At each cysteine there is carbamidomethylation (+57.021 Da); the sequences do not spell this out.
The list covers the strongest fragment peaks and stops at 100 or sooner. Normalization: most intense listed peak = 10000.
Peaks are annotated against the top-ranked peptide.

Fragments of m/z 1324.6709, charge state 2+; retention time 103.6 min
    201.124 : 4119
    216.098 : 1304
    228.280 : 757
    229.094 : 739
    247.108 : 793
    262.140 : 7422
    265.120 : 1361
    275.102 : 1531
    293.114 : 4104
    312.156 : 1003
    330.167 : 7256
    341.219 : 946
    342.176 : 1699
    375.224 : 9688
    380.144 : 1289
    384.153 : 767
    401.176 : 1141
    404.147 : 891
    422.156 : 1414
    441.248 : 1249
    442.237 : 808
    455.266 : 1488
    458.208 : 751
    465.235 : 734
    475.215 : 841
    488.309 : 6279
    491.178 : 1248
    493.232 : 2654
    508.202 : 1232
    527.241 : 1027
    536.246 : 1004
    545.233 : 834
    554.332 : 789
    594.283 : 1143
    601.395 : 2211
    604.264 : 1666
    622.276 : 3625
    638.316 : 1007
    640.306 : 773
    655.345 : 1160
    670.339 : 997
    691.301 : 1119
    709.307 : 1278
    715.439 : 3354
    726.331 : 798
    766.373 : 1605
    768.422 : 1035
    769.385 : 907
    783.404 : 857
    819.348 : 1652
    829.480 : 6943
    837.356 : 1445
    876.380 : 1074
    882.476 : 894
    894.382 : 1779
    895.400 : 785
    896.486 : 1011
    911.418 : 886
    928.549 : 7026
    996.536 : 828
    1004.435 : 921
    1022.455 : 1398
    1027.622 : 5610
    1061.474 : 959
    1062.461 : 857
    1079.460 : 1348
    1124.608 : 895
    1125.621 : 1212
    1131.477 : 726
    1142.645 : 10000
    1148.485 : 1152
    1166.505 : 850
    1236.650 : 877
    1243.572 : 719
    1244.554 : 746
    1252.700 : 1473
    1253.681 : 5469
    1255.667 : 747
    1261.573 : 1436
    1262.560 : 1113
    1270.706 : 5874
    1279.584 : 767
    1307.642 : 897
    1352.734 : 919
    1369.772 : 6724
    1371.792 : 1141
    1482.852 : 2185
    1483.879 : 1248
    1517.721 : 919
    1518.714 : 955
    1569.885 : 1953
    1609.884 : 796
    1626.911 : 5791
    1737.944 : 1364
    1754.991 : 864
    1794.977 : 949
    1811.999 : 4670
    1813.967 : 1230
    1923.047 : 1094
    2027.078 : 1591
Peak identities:
y2 +DK	262.14
y3 +I	375.22
y4 +I	488.31
y5 +L	601.40
y6 +N	715.44
y7 +N	829.48
y8 +V	928.55
y9 +V	1027.62
y10 +N[Deamidated]	1142.65
y11 +Q	1270.71
y12 +V	1369.77
y13 +I	1482.85
y14 +S	1569.89
y15 +G	1626.91
y16 +Q	1754.99
y17 +G	1812.00
y19 +SQ	2027.08
b2 +SL	201.12
b3 +E	330.17
b4 +Y	493.23
b5 +E	622.28
b6 +S	709.31
b7 +Q	837.36
b8 +G	894.38
b9 +Q	1022.46
b10 +G	1079.46
b11 +S	1166.51
b12 +I	1279.58
y10-NH3	1125.62
y11-H2O	1252.70
y11-NH3	1253.68
y12-NH3	1352.73
y15-NH3	1609.88
y16-NH3	1737.94
y17-NH3	1794.98
y18-NH3	1923.05
b3-H2O	312.16
b4-H2O	475.22
b5-H2O	604.26
b6-H2O	691.30
b7-H2O	819.35
b8-H2O	876.38
b9-H2O	1004.44
b11-H2O	1148.49
b12-H2O	1261.57
b12-NH3	1262.56
a4	465.24
a5	594.28
int(SQ)	216.10
int(NN)	229.09
int(EY-CO)	265.12
int(EY-H2O)	275.10
int(EY)	293.11
int(IVQ)	341.22
int(NNL)	342.18
int(YES)	380.14
int(EYE-H2O)	404.15
int(EYE)	422.16
int(VNNL)	441.25
int(NNLI)	455.27
int(YESQ)	508.20
Proposed sequence: SLEYESQGQGSIVQN[Deamidated]VVNNLIIDK (confidence 99%)
Elemental formula: C114H186N30O42; Mass error: -2.6 ppm; Cleavages seen: 21 of 23; Measured neutral mass: 2647.327 Da

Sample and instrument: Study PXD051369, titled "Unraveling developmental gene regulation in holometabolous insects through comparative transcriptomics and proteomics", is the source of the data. Sample source (organism): Bombyx mori. Experimental condition: material: whole animal; time: egg, freshly laid (white); stage: egg. Protein cleavage by trypsin. The instrument in this experiment was Orbitrap Exploris 480; ions were fragmented by HCD.